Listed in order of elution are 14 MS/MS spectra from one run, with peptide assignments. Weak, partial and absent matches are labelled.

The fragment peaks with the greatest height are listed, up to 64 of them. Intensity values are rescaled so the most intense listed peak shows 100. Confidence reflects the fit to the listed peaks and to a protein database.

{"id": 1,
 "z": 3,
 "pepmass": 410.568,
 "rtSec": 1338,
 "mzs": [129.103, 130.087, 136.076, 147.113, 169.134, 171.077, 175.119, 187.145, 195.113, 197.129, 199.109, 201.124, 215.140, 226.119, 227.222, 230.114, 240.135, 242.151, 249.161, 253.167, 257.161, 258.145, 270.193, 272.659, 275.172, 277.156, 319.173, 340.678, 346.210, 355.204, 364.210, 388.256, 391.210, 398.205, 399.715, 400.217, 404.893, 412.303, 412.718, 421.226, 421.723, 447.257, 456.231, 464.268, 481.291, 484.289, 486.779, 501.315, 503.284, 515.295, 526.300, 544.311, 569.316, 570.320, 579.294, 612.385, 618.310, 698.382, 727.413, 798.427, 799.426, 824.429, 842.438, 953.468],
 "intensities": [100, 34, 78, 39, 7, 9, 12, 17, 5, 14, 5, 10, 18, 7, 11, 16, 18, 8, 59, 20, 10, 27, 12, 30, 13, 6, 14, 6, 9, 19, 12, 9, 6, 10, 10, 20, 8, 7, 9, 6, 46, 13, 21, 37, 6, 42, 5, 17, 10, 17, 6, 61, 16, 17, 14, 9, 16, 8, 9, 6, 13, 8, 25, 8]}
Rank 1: KEGRLEELQK
Confidence in the match: 65%
Fragment annotation:
ion	m/z
y1-H2O	129.103
y1-NH3	130.087
y1	147.113
b2-H2O	240.135
y2-H2O	257.161
b2	258.145
y2	275.172
y3	388.256
parent-NH3+++	404.893
b7-H2O++	412.718
b7++	421.723
y8++	486.779
b7-H2O	824.429
b7	842.438

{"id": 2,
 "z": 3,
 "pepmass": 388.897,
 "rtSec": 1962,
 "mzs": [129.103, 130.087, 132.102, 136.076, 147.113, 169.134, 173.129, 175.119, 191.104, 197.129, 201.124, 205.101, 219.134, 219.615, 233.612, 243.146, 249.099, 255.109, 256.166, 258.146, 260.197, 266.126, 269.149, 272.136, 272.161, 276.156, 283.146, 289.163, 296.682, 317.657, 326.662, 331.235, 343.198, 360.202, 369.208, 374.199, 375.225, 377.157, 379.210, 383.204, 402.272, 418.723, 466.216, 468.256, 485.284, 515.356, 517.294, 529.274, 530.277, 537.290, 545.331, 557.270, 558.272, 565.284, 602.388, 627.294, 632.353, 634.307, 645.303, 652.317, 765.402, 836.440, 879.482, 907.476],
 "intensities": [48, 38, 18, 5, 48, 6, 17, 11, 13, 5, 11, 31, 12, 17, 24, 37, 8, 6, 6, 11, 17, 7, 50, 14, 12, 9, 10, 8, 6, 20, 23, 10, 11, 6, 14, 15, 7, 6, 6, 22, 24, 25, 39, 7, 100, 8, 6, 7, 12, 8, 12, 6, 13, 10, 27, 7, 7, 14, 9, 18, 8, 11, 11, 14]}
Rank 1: LQHQLGLVEK
Confidence in the match: 85%
Calculated mass: 1163.6663 Da | Bonds covered: 5 of 9 | Order taken from the database: L1-H3, Q4-L5, G6-L7
Fragment annotation:
ion	m/z
y1-H2O	129.103
y1-NH3	130.087
y1	147.113
y2-H2O	258.146
y2	276.156
y3	375.225
b3	379.210
y9-H2O++	517.294
y5	545.331
Further peaks fit a co-eluting peptide: DRHGVSLAALK/3 at m/z 389.56, with y2 260.197, b2 272.136, y3 331.235, y4 402.272, b4 466.216, y5 515.356, b5 565.284, y6 602.388, b6 652.317, b7 765.402, b8 836.440, b9 907.476

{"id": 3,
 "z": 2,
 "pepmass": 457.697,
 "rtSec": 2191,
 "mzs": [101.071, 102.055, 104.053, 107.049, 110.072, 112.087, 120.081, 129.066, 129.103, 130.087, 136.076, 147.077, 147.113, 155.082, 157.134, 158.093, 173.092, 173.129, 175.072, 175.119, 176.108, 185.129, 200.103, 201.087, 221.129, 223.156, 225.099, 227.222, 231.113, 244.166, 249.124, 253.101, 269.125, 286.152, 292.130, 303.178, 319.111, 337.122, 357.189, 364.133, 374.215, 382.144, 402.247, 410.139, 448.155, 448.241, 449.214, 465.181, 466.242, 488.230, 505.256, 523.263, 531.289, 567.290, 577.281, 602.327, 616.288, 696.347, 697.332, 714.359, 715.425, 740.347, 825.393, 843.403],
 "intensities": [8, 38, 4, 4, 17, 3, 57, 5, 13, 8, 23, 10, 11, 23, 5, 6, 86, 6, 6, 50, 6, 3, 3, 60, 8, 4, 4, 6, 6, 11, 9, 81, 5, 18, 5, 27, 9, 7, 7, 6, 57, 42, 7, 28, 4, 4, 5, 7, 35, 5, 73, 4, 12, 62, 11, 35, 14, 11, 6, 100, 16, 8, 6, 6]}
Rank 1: no peptide assigned

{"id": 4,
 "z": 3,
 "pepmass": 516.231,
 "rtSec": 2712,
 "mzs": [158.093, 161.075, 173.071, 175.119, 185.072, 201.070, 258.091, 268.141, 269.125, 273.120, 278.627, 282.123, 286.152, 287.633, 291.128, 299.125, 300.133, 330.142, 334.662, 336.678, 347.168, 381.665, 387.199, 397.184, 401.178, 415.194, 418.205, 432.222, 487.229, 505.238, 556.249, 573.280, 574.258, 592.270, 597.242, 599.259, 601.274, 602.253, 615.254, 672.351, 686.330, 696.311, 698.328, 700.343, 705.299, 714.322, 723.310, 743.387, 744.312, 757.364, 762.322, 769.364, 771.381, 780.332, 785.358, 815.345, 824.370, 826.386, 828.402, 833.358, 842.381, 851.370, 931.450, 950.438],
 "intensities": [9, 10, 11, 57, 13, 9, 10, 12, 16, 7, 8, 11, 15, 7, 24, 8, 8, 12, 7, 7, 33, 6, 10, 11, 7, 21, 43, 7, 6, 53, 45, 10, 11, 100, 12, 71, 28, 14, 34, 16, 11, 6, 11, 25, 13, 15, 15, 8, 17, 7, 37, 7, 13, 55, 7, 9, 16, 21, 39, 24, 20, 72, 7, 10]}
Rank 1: not identified

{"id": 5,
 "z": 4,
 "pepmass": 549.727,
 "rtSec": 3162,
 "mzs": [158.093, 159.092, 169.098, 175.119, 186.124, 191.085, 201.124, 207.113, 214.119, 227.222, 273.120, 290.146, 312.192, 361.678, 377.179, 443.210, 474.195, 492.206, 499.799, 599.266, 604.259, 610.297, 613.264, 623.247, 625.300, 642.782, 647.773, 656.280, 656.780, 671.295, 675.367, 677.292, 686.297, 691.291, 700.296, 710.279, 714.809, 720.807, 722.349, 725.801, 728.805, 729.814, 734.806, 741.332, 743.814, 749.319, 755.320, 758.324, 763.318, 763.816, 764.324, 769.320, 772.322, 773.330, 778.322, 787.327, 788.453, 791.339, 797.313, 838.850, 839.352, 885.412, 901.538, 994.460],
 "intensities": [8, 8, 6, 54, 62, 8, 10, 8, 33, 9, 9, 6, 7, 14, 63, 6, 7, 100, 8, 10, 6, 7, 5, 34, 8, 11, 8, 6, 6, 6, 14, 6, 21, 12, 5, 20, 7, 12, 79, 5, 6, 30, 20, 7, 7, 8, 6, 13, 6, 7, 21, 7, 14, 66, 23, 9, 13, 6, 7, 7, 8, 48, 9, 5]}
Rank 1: none found

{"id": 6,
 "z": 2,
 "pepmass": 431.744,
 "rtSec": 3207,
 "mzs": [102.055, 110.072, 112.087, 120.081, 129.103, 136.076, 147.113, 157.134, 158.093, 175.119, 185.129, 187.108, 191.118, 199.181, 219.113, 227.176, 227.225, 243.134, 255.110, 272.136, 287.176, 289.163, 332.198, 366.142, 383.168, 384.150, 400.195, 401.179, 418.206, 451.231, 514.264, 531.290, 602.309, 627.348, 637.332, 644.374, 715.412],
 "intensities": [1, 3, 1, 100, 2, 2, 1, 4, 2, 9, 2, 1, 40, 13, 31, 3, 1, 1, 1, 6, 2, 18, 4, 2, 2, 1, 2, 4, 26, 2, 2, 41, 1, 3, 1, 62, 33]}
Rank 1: AFLQANAK
Confidence in the match: 45%
Fragment annotation:
ion	m/z
Imm-F	120.081
y1-H2O	129.103
y1	147.113
a2	191.118
b2	219.113
b3	332.198
b5-NH3	514.264
b5	531.290
y6-NH3	627.348
y6	644.374

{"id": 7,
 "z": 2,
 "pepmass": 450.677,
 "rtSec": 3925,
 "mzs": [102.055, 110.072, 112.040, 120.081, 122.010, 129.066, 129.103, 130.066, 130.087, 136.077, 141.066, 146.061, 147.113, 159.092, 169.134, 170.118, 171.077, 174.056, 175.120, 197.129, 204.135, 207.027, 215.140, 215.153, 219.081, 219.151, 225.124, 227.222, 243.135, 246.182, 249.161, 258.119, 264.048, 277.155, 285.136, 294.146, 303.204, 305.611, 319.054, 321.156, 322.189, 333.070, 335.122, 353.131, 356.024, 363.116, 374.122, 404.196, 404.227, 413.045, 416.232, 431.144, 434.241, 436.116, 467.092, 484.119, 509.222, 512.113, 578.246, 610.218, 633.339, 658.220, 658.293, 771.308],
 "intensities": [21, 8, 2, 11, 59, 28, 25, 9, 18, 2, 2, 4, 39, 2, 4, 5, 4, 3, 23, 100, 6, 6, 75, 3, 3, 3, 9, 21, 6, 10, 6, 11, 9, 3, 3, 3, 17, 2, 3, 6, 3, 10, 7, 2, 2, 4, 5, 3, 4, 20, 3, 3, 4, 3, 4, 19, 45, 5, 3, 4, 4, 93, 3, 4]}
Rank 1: EIC[+45.9877]GC[+45.9877]GVK
Confidence in the match: 90%
Fragment annotation:
ion	m/z
a1	102.055
y1-H2O	129.103
y1-NH3	130.087
y1	147.113
internal C[+45.9877]G	207.027
a2	215.140
b2-H2O	225.124
b2	243.135
y2	246.182
internal GC[+45.9877]G	264.048
y3	303.204
internal C[+45.9877]GC[+45.9877]	356.024
internal GC[+45.9877]GV	363.116
b3-H2O	374.122
internal C[+45.9877]GC[+45.9877]G	413.045
b4-H2O	431.144
y5	509.222
y6	658.220
y7	771.308

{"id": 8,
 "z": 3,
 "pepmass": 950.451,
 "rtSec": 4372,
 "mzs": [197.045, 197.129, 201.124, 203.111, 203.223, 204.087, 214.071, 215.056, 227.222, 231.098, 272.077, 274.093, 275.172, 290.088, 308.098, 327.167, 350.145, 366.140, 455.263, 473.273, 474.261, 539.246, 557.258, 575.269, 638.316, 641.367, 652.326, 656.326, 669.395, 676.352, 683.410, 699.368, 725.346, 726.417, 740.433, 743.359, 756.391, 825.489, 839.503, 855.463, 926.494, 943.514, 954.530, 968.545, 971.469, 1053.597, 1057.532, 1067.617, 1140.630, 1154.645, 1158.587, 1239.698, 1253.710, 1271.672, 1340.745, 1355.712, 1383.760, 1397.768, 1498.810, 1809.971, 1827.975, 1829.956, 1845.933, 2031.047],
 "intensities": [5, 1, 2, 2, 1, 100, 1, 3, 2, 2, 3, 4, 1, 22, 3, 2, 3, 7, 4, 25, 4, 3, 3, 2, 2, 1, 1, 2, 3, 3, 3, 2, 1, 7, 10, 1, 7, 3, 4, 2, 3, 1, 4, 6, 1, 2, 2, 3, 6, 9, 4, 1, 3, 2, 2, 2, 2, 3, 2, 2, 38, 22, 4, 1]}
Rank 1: none found

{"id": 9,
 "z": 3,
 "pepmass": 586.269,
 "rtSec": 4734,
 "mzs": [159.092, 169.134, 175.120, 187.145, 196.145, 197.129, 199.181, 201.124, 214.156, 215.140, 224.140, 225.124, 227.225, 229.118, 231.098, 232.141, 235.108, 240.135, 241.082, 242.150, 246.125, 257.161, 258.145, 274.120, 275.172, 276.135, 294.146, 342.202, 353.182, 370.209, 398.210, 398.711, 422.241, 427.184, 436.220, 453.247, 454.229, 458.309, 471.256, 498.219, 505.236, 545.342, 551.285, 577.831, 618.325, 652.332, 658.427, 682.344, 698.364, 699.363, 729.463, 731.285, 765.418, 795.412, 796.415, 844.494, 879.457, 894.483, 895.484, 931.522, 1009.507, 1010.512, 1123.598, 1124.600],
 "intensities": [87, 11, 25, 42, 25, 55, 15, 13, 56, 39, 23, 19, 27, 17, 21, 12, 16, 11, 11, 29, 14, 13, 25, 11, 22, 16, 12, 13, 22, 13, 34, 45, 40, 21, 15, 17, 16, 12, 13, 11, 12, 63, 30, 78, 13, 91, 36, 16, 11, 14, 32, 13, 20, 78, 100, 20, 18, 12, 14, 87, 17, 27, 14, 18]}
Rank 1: QLQTC[+45.9877]EENLTEFQK
Confidence in the match: 90%
Fragment annotation:
ion	m/z
a2	214.156
b2-H2O	224.140
b2-NH3	225.124
b2	242.150
y2-H2O	257.161
y2-NH3	258.145
y2	275.172
b3-NH3	353.182
b3	370.209
y3	422.241
b4-H2O	453.247
b4-NH3	454.229
b4	471.256
y4	551.285
y5	652.332
b6-H2O	731.285
y6	765.418
y7	879.457

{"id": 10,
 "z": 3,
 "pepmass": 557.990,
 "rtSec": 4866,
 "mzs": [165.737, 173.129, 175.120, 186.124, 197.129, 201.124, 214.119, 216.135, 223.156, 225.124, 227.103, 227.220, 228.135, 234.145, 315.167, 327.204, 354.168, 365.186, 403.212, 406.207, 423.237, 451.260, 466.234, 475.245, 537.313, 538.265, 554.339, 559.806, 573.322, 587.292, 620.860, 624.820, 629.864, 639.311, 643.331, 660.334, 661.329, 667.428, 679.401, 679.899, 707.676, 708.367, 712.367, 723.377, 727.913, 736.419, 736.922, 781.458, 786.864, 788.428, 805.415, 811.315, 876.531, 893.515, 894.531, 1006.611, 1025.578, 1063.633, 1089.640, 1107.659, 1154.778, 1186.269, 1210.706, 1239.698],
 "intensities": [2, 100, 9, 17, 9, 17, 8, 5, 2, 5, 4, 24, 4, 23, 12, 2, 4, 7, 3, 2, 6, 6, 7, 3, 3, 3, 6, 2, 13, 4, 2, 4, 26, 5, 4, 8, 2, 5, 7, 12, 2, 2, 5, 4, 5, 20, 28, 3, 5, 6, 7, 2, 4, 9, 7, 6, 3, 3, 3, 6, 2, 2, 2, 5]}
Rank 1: SLNVIARIPEITMSK
Confidence in the match: 98%
Calculated mass: 1670.9389 Da | Bonds covered: 9 of 14 | Order taken from the database: S1-L2, A6-I8, E10-I11, S14-K15
Fragment annotation:
ion	m/z
a2	173.129
internal NV-CO	186.124
b2	201.124
internal NV	214.119
y2-H2O	216.135
internal PE	227.103
internal LN	228.135
y2	234.145
b3	315.167
internal LNV	327.204
y3	365.186
y7++	403.212
y4	466.234
y10++	573.322
y11-H2O++	620.860
y11++	629.864
y12++	679.401
y6	708.367
y13-NH3++	727.913
y13++	736.419
y13++ iso1	736.922
y7	805.415

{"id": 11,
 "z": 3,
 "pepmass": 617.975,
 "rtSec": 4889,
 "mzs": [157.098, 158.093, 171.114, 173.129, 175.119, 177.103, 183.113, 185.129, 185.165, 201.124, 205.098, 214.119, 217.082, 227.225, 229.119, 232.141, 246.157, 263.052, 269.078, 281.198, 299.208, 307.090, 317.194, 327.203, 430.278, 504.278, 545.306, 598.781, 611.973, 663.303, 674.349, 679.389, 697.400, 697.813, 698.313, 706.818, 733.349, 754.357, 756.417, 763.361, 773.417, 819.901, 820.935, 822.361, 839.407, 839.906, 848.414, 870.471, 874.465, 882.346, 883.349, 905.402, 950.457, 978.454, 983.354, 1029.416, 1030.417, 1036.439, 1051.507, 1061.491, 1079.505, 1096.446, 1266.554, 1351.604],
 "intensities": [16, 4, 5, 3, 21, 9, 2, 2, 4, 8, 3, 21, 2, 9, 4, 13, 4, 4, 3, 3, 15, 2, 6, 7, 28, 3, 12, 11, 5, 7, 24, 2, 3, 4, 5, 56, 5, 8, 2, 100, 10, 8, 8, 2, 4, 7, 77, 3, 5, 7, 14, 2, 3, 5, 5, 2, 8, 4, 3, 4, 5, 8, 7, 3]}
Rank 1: not identified

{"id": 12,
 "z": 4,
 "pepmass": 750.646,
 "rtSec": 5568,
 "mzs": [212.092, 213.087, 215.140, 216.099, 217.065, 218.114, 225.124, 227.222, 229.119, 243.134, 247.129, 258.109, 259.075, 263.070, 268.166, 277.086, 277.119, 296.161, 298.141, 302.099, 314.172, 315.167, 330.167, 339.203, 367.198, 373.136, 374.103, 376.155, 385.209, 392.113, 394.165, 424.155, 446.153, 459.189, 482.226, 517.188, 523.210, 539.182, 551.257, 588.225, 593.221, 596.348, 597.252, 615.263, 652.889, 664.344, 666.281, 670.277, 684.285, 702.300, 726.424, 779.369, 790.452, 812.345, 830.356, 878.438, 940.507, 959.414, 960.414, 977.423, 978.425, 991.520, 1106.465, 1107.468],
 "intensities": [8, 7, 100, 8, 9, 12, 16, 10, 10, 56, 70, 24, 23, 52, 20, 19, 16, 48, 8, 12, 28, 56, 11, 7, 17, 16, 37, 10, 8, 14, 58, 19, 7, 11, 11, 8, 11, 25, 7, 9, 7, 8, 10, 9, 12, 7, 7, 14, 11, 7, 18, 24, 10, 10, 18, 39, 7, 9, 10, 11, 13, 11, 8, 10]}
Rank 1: unassigned
Several fragments fit a peptide of similar m/z: ELAADDSQFEM[Oxidation]DI/2 at m/z 750.32, with b2 243.134, y2 247.129, b3 314.172, b4 385.209, y3 394.165, y4 523.210, b6 615.263, y5 670.277, b8 830.356, b9 977.423, b10 1106.465

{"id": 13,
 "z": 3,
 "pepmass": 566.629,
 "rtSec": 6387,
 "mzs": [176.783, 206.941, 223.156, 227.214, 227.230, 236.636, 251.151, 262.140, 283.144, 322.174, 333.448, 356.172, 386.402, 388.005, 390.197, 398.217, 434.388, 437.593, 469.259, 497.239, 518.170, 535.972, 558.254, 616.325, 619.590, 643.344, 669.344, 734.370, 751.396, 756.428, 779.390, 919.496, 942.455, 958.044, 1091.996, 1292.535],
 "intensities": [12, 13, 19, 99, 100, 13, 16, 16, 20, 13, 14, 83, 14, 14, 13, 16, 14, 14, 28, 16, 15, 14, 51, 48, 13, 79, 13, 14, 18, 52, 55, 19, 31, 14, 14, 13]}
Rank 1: not identified

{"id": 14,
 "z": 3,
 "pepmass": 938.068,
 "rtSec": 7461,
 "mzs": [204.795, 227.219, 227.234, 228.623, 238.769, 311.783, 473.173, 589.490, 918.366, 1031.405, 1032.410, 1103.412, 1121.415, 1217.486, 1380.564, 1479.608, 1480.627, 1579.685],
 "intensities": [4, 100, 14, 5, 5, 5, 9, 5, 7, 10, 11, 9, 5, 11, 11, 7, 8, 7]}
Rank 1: not identified

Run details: The sample originates from Danio rerio. The study asks how the germline-specific cap-binding protein eIF4E1b stores and represses maternal mRNAs in zebrafish. Interaction partners were identified by anti-GFP immunoprecipitation with mass spectrometry from oocytes and embryos expressing GFP-tagged eIF4E1b or eIF4E1c, with wild-type lysates as bead controls. TMT proteomics of embryo stages and proteomics of mutant gonads were also performed. Anti-GFP agarose immunoprecipitation from oocyte or embryo lysates, on-bead tryptic digestion; nanoLC (PepMap C18, 120 min gradient) on Orbitrap Exploris 480 or Orbitrap Eclipse with FAIMS, data-dependent acquisition. The digest was prepared with trypsin. The method of fragmentation was HCD.